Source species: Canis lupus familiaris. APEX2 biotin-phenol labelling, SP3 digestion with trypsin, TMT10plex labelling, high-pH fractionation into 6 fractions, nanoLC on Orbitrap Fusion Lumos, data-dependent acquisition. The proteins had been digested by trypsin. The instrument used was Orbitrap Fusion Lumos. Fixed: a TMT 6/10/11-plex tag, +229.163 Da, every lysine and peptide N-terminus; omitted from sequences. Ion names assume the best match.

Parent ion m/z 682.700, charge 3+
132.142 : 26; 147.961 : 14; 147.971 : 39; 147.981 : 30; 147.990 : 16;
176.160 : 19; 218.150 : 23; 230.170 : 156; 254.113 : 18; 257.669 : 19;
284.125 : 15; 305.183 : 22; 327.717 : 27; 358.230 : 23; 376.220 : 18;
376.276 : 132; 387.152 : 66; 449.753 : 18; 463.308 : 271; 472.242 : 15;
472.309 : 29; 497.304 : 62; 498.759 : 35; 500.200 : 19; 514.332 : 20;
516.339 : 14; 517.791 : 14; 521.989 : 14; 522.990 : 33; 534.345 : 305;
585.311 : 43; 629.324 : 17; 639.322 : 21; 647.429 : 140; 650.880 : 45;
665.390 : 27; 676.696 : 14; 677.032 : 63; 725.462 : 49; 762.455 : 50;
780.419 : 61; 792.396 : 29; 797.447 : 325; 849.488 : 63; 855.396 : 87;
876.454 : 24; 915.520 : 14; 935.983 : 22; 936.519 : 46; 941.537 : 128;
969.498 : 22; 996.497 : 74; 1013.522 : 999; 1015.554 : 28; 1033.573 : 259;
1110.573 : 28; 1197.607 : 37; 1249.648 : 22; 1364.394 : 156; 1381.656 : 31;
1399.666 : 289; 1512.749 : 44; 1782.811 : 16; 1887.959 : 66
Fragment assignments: {"376.276": "y_1 +K", "463.308": "y_2 +S", "534.345": "y_3 +A", "647.429": "y_4 +L", "762.455": "y_5 +D", "849.488": "y_6 +S", "936.519": "y_7 +S", "1033.573": "y_8 +P", "1249.648": "y_10 +TD", "358.230": "b_1 +Q", "514.332": "b_2 +R", "257.669": "b_2²⁺", "797.447": "b_5 +PAD", "449.753": "b_6²⁺ +T", "1013.522": "b_7 +D", "1110.573": "b_8 +P", "1197.607": "b_9 +S", "1399.666": "b_11 +SD", "1512.749": "b_12 +L", "792.396": "b_13²⁺ +A", "516.339": "y_3-H2O", "1015.554": "y_8-H2O", "497.304": "b_2-NH3", "665.390": "b_4-NH3", "780.419": "b_5-NH3", "996.497": "b_7-NH3", "1381.656": "b_11-H2O", "676.696": "parent-H2O³⁺", "677.032": "parent-NH3³⁺", "284.125": "int. PAD", "387.152": "int. DPSS", "500.200": "int. PADTD", "230.170": "intact tag"}
Best hit: QRPADTDPSSDLASK (0.99)
PTMs: only the fixed ones
Molecular formula: C80[13C]8H146N22[15N]2O31
Matched intensity: 77%
Backbone bonds with an ion: 12 of 14
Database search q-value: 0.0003
Species: Canis lupus
Measured neutral mass: 2045.078 Da
Residues whose order the peaks leave open: P3-D5